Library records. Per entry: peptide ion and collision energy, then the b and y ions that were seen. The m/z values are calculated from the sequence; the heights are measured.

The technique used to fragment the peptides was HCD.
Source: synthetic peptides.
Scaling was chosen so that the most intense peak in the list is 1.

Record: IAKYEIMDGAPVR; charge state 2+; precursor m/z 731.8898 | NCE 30
1150.5562/1.00 y10
639.8292/0.75 y11++
987.4928/0.74 y9
499.2987/0.65 y5
745.3661/0.61 y7
858.4502/0.50 y8
476.2867/0.32 b4
614.3256/0.26 y6
675.3477/0.26 y12++
605.3293/0.18 b5
371.2401/0.14 y3
313.2234/0.12 b3
175.1190/0.12 y1
185.1284/0.10 b2
1278.6511/0.10 y11
718.4134/0.09 b6
442.2773/0.05 y4
964.4808/0.04 b8
1349.6882/0.03 y12
849.4539/0.03 b7
274.1874/0.02 y2
1092.5394/0.01 b10
373.1867/0.01 y7++

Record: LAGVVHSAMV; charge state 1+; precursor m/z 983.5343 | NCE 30
544.2548/1.00 y5
577.3456/0.82 b6
735.4148/0.73 b8
866.4553/0.65 b9
664.3777/0.55 b7
341.2183/0.49 b4
799.4131/0.18 y8
440.2867/0.18 b5
242.1499/0.18 b3
643.3232/0.16 y6

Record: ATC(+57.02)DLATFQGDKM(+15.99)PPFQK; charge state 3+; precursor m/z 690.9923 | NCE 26
949.9424/1.00 y16++
869.9271/0.66 y15++
755.8716/0.66 y13++
812.4136/0.48 y14++
720.3530/0.34 y12++
147.1128/0.25 y1
173.0921/0.23 b2
616.3453/0.15 y5
561.2337/0.14 b5
669.8292/0.10 y11++
448.1497/0.08 b4
596.2950/0.07 y10++

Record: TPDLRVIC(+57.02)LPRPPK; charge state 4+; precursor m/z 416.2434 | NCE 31
594.3722/1.00 y5
520.9730/0.50 y13+++
732.4294/0.38 y12++
450.2797/0.30 y11+++
488.6220/0.29 y12+++
674.9160/0.25 y11++
341.2183/0.15 y3
171.1128/0.15 y3++
297.6897/0.14 y5++
147.1128/0.12 y1
244.1656/0.12 y2
707.4563/0.11 y6
867.4869/0.10 y7
441.2518/0.05 b11+++
497.3195/0.05 y4
199.1077/0.05 b2
314.1347/0.04 b3
618.3739/0.03 y10++
398.2398/0.03 b7++
490.7891/0.03 y8++
540.3234/0.02 y9++
661.3741/0.02 b11++
412.5850/0.01 y10+++
473.6028/0.01 b12+++
341.6978/0.01 b6++
354.2318/0.01 y6++
980.5710/0.01 y8
795.4723/0.01 b7
292.1635/0.01 b5++

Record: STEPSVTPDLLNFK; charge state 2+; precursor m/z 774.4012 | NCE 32
846.4720/1.00 y7
947.5197/0.69 y8
1230.6729/0.50 y11
615.8401/0.33 y11++
1133.6201/0.29 y10
1046.5880/0.23 y9
634.3923/0.21 y5
408.2242/0.20 y3
189.0870/0.12 b2
521.3082/0.11 y4
294.1812/0.08 y2
423.7396/0.06 y7++
749.4192/0.06 y6
147.1128/0.04 y1
318.1296/0.04 b3
474.2635/0.04 y8++
601.2828/0.02 b6
1359.7155/0.02 y12
702.3304/0.01 b7
502.2144/0.01 b5
415.1823/0.01 b4